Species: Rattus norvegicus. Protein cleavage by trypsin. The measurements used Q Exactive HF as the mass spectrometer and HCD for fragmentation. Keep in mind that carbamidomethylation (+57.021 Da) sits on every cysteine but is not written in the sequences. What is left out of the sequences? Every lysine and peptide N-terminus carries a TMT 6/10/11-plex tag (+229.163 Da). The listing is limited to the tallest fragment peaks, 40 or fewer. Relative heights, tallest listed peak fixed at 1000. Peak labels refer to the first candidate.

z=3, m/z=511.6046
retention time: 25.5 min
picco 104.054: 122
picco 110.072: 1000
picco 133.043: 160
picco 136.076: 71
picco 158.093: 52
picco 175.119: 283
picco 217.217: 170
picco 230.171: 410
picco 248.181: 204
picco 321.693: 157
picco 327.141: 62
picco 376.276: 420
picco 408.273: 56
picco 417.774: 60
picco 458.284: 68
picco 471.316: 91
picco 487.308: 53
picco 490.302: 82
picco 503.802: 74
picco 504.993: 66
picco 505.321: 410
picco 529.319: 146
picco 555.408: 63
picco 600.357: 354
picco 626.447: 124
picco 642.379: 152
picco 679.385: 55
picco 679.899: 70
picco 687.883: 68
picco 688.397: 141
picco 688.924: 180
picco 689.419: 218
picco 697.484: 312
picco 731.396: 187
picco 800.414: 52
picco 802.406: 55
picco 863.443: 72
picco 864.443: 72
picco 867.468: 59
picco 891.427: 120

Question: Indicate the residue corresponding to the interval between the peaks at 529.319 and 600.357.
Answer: For a gap of 71.038, the match is alanine (A), with residue mass 71.037.

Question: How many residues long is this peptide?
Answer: Length: 9 residues.

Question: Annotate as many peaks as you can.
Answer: {"376.276": "y1", "505.321": "y2", "642.379": "y3", "321.693": "y3++", "802.406": "y4", "458.284": "b2", "529.319": "b3", "600.357": "b4", "731.396": "b5", "891.427": "b6", "487.308": "y2-H2O", "104.054": "M immonium", "110.072": "H immonium", "133.043": "C(cam) immonium", "230.171": "intact tag"}

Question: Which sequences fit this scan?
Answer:
1. DLAAMCHEK [0.99]